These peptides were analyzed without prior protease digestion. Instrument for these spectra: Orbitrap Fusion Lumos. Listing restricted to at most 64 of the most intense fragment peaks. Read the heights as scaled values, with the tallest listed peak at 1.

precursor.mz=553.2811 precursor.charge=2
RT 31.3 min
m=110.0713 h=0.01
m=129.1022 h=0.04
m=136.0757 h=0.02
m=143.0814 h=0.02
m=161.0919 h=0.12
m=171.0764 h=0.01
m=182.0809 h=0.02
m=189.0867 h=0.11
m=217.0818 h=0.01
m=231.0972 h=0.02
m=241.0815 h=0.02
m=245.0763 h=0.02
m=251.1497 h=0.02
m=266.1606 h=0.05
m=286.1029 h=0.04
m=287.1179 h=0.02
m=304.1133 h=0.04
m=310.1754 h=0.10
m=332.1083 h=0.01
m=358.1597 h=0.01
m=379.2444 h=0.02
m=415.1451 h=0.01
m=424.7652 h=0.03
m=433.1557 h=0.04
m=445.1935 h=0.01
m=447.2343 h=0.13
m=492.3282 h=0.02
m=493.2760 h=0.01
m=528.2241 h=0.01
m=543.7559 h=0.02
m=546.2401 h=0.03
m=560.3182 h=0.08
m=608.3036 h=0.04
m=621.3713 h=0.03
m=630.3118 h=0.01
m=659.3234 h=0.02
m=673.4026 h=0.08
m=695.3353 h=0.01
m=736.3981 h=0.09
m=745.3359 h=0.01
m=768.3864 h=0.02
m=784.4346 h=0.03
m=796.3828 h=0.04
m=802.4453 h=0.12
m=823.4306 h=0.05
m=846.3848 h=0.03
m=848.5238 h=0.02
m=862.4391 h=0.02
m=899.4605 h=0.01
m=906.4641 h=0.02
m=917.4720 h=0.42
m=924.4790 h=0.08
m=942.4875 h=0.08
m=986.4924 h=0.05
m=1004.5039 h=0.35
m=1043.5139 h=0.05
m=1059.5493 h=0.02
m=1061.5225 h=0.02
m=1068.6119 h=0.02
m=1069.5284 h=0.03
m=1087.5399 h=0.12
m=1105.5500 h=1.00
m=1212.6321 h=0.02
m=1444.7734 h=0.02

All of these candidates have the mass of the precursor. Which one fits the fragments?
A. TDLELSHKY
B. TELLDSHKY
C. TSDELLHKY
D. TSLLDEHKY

C, i.e. TSDELLHKY. The matched b and y ions number 8 for A, 8 for B, 15 for C and 9 for D.

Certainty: high
Assigned peaks: 182.08 y1; 310.18 y2; 447.23 y3; 560.32 y4; 673.40 y5; 802.45 y6; 917.47 y7; 1004.50 y8; 189.09 b2; 304.11 b3; 433.16 b4; 546.24 b5; 659.32 b6; 796.38 b7; 924.48 b8; 784.43 y6-H2O; 899.46 y7-H2O; 986.49 y8-H2O; 171.08 b2-H2O; 286.10 b3-H2O; 415.15 b4-H2O; 528.22 b5-H2O; 906.46 b8-H2O; 161.09 a2; 768.39 a7; 1105.55 p; 217.08 DE-CO internal; 245.08 DE internal; 251.15 LH internal; 266.16 HK internal; 332.11 SDE internal; 358.16 DEL internal; 379.24 LHK internal; 445.19 SDEL internal; 492.33 LLHK internal; 493.28 ELLH internal; 110.07 imm. H; 136.08 imm. Y